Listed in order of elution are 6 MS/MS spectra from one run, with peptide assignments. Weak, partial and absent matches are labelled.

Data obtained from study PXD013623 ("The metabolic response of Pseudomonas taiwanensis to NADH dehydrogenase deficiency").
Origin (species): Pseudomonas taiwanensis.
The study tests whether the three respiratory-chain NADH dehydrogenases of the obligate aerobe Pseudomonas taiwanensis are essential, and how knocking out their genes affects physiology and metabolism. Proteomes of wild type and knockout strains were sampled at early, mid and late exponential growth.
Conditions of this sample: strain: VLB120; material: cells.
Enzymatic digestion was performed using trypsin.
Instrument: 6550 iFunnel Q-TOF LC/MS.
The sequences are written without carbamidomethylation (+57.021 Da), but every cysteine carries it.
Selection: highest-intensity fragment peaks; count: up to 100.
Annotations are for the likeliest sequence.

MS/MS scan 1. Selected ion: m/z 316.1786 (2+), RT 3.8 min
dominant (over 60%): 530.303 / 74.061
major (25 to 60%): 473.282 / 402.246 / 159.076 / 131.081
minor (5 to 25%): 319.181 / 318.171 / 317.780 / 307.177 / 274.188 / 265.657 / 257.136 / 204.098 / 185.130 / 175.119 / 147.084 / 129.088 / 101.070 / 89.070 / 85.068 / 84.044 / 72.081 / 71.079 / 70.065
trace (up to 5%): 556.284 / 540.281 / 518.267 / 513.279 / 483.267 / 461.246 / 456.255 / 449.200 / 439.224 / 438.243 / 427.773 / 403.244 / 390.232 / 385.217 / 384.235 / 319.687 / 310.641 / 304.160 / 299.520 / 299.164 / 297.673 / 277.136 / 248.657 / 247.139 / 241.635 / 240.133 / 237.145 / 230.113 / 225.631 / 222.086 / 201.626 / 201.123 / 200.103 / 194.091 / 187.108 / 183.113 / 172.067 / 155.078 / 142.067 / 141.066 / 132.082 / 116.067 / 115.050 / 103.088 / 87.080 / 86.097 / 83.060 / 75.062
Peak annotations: no ion series assigned
Candidate sequences: no peptide assigned

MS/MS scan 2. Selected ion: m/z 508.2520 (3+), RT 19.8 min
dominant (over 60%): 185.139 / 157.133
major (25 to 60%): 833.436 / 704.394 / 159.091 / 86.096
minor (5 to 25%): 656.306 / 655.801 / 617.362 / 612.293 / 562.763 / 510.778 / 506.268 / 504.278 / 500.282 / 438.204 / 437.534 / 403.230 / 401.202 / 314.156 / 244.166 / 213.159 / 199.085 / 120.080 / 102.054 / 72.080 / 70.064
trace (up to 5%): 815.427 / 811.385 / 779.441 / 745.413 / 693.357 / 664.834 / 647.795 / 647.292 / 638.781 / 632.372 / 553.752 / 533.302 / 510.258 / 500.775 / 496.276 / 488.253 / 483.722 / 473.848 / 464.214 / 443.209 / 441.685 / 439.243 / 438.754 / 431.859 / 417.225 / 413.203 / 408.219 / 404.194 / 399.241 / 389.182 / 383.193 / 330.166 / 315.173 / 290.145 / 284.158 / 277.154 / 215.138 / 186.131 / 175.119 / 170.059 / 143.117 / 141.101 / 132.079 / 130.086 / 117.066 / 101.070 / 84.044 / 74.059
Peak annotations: y_1 2+ +K = 74.059; y_2 +P = 244.166; y_3 +C = 404.194; y_5 +AH = 612.293; y_7 +AQ = 811.385; y_10 2+ +PTD = 562.763; y_11 2+ +W = 655.801; y_11 3+ = 437.534; b_2 +VL = 213.159; b_3 +W = 399.241; y_1-NH3 = 130.086; y_10-H2O 2+ = 553.752; y_11-NH3 2+ = 647.292; immonium P = 70.064; immonium V = 72.080; immonium Q-NH3 = 84.044; immonium L/I = 86.096; immonium Q = 101.070; immonium W = 159.091; y_11-NH3 2+ M+1 = 647.795; y_11 2+ M+1 = 656.306
Candidate sequences: {"VLWPTDAQAHCPK": "70%"}

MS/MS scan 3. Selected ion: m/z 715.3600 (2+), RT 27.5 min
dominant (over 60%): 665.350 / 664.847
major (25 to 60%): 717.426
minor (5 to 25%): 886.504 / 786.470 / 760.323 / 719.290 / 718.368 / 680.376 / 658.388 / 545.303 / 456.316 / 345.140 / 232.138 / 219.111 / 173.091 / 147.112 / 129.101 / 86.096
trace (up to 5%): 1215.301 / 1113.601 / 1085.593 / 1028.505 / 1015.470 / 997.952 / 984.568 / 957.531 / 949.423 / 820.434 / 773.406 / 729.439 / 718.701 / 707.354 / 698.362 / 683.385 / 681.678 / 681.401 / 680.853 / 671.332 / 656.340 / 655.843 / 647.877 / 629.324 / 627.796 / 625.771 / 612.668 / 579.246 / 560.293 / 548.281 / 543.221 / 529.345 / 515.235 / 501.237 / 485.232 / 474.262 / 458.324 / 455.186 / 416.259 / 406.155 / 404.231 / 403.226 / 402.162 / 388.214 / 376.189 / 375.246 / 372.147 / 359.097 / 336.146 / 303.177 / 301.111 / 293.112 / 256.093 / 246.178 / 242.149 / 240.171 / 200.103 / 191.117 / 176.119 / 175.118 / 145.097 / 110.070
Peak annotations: no ion series assigned
Candidate sequences: none found

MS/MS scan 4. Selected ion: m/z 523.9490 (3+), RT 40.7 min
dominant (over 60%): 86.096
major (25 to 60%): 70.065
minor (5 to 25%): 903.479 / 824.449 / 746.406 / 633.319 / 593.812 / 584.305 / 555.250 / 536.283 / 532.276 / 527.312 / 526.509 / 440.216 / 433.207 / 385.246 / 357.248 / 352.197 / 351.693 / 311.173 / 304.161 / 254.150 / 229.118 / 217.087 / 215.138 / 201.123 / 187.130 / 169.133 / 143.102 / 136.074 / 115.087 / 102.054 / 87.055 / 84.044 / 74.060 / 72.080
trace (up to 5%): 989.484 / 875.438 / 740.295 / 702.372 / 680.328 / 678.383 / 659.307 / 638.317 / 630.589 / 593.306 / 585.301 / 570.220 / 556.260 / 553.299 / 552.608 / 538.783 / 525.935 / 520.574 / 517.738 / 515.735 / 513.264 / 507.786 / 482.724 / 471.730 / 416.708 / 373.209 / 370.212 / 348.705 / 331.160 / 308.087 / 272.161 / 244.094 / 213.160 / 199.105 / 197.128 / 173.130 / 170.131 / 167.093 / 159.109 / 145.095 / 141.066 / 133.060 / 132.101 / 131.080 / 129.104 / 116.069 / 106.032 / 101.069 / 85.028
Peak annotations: no ion series assigned
Candidate sequences: unidentified

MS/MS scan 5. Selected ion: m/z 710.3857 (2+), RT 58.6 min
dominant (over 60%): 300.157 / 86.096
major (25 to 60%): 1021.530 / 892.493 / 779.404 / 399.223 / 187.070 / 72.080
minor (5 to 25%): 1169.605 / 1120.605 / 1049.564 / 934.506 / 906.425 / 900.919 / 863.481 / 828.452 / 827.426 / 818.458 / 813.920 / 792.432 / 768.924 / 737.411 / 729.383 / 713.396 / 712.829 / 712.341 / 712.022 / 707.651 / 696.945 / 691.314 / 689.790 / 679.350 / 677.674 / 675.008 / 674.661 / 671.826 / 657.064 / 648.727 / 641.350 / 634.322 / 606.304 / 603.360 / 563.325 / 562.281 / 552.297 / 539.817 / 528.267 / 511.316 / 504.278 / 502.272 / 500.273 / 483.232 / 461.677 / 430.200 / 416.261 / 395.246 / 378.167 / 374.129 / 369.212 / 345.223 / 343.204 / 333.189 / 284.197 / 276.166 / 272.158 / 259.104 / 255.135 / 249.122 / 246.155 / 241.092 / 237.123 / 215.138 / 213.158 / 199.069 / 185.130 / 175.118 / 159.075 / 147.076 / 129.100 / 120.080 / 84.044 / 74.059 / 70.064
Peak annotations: no ion series assigned
Candidate sequences: unknown

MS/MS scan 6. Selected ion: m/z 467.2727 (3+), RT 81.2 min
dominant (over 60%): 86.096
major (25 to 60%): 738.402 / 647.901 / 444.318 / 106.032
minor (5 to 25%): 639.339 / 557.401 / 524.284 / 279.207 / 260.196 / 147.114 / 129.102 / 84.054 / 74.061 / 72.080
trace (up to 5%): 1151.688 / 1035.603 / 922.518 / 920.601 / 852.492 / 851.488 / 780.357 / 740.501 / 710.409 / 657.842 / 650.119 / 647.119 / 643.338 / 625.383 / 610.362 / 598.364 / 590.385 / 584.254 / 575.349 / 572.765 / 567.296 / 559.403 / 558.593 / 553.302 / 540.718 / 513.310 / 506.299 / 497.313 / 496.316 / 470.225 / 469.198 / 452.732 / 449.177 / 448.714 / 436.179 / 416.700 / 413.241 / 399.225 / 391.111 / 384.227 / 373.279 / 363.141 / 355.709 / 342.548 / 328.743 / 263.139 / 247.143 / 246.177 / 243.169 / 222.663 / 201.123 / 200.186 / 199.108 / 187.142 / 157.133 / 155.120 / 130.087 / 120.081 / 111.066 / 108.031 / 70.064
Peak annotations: no ion series assigned
Candidate sequences: unknown